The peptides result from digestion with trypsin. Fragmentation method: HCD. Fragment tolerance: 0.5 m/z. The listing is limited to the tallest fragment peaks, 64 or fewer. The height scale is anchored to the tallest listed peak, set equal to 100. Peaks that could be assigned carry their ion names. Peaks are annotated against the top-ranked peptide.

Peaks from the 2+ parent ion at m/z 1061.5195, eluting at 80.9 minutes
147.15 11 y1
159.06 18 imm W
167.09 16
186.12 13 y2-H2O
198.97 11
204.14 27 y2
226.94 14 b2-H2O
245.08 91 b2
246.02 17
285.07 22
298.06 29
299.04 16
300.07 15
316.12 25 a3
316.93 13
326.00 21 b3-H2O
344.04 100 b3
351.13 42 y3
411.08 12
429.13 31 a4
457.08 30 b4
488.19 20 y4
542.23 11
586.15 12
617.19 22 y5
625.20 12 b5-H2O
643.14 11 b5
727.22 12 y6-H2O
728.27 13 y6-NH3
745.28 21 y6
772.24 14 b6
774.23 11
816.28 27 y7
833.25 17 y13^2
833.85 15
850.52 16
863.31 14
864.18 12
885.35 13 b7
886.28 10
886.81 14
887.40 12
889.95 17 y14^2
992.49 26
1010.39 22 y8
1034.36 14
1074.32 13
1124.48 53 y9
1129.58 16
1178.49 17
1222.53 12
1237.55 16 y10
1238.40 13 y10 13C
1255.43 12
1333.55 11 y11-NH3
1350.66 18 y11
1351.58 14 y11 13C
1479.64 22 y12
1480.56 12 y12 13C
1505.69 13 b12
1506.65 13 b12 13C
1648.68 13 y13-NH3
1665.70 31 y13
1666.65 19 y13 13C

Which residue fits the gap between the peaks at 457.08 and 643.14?
Difference 186.06, in line with tryptophan (W) (residue mass 186.08).

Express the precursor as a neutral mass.
Result 2121.024 Da; calc: (m/z − 1.00728) × 2.

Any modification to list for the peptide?
Yes, the peptide carries carbamidomethylation on H10.

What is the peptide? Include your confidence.
EDVIWELLNH(+57.02)AQEHFGK, high

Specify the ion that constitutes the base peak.
m/z 344.04: b3, the first 3 residues (EDV), charge 1+.

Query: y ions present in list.
y1, y2, y3, y4, y5, y6, y7, y8, y9, y10, y11, y12, y13 and y14.